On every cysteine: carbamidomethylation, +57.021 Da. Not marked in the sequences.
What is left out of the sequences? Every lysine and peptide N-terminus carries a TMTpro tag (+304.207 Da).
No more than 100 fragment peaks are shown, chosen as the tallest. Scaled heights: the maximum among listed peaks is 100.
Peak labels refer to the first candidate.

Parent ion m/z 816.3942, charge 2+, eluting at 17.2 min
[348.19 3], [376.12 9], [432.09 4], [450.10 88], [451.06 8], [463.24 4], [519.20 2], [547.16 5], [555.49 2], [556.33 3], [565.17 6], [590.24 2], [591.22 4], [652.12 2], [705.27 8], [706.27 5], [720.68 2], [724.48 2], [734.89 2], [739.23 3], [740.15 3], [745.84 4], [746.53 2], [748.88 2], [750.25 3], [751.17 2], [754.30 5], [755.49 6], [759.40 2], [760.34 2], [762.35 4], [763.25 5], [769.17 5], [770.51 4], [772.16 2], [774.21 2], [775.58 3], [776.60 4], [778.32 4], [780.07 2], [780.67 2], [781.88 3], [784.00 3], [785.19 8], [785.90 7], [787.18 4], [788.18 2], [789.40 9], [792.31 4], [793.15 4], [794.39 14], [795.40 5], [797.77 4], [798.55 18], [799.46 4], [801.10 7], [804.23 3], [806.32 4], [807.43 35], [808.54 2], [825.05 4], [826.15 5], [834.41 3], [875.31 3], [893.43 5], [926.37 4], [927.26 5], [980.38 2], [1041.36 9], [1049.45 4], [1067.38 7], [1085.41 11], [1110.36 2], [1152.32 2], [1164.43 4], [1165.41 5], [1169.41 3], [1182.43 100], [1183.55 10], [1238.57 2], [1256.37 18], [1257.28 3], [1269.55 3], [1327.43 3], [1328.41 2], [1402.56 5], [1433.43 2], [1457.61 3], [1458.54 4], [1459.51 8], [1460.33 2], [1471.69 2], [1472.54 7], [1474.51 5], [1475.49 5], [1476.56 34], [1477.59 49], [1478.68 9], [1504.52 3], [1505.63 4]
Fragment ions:
a1: 348.19
b1: 376.12
y4-H2O: 432.09
y4: 450.10
y4+i: 451.06
b2: 463.24
y5-H2O: 547.16
y5: 565.17
b3: 591.22
y6: 652.12
b4: 705.27
y7: 739.23
a5: 778.32
b5-NH3: 789.40
b5: 806.32
p-H2O(2+): 807.43
y8: 826.15
b6-H2O: 875.31
b6: 893.43
y9: 927.26
b7: 980.38
y10: 1041.36
b8-H2O: 1049.45
b8: 1067.38
y11-NH3: 1152.32
b9-H2O: 1164.43
b9-NH3: 1165.41
y11: 1169.41
b9: 1182.43
b9+i: 1183.55
y12: 1256.37
y12+i: 1257.28
b10: 1269.55
b12: 1457.61
b12+i: 1458.54
Likeliest peptide: ASQNTSSSN(deam)SSTR [99%]
Modified residues: deamidation on N9; Formula: C56[13C]7H107N19[15N]2O29; Calculated monoisotopic mass: 1630.7719 Da; Error: +1.2 ppm; Intensity explained: 53%; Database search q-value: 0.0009; Protein match: Zinc finger RNA-binding protein (ZFR, Q96KR1); Organism: Homo sapiens; Residues the ladder does not order: S11-T12

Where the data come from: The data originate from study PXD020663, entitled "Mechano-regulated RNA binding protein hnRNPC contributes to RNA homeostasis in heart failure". The sample derives from Homo sapiens. Digest: trypsin. Fragment spectra were generated by CID and measured on Orbitrap Fusion Lumos. Low-resolution MS/MS; allow 0.5 m/z on fragment masses.